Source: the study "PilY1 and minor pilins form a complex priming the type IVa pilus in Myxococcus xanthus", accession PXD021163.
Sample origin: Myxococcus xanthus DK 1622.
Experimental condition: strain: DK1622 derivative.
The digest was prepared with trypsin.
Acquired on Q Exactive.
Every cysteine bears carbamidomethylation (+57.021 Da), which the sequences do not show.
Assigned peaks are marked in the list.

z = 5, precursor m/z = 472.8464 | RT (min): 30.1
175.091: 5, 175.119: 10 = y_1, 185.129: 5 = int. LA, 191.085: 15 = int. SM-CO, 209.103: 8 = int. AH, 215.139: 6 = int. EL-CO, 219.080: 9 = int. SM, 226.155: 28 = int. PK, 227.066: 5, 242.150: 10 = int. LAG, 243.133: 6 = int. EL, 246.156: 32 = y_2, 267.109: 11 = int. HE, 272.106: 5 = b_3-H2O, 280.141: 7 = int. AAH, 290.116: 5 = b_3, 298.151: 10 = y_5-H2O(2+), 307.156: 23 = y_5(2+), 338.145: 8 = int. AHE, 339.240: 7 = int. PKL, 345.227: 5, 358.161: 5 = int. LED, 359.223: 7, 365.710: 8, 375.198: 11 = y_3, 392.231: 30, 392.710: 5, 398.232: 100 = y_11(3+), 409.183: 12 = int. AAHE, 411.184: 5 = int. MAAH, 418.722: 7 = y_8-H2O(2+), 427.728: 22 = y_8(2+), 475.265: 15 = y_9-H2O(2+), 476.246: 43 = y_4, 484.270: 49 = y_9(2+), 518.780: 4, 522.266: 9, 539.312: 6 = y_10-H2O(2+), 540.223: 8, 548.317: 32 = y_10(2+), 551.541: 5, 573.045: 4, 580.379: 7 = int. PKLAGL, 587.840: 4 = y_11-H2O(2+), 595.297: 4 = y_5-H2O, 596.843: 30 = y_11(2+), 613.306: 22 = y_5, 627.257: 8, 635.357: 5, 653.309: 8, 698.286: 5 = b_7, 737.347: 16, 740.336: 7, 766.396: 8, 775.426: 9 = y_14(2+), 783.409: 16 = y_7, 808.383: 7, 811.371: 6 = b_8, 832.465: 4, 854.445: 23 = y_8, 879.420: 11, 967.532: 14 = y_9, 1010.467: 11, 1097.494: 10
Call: ASMAAHELLEDPKLAGLHTEAR [firm, 99%]
Modifications: none; Calculated monoisotopic mass: 2359.1954 Da; Precursor error: +0.1 ppm; Backbone bonds with an ion: 13 of 21; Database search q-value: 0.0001; Taxon: Myxococcus xanthus; Order not fixed by the main ion series: A1-M3, A4-E7, L9-D11, G16-L17